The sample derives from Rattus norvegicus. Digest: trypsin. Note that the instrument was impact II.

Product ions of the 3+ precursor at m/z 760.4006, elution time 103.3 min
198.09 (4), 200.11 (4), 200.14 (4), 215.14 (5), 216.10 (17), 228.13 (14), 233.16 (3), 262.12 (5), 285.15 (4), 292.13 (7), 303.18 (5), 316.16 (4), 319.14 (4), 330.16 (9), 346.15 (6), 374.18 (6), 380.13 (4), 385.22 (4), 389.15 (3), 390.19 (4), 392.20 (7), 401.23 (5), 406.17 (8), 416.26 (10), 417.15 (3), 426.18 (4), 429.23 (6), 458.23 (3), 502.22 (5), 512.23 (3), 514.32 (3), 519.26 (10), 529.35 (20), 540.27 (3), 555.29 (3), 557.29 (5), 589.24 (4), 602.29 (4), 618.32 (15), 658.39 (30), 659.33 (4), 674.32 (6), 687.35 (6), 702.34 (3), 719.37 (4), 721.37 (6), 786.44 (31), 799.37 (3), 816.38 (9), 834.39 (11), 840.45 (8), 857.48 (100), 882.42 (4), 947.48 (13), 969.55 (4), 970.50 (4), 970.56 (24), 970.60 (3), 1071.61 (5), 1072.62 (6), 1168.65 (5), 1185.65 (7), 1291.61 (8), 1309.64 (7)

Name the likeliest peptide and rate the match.
LNYQVSEIFNTIAQELLQR [99%]

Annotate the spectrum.
int. NT-H2O (198.09), int. NT (216.10), b2 (228.13), y2 (303.18), int. SEI (330.16), y6-NH3++ (385.22), y3 (416.26), b4-NH3 (502.22), b4 (519.26), y4 (529.35), b5 (618.32), y5 (658.39), b6-H2O (687.35), y6 (786.44), b7-H2O (816.38), b7 (834.39), y7-NH3 (840.45), y7 (857.48), b8 (947.48), y8 (970.56), y9 (1071.61), y10-NH3 (1168.65), y10 (1185.65), b11-H2O (1291.61), b11 (1309.64)

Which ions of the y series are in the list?
y2, y3, y4, y5, y6, y7, y8, y9 and y10.

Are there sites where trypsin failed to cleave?
There are none.

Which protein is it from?
Ras-related protein Rab-17 (Rab17, A0A9K3Y7P9), residues 165 to 183.

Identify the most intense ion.
m/z 857.48 is identified as y7, representing the last 7 residues (AQELLQR), charge 1+.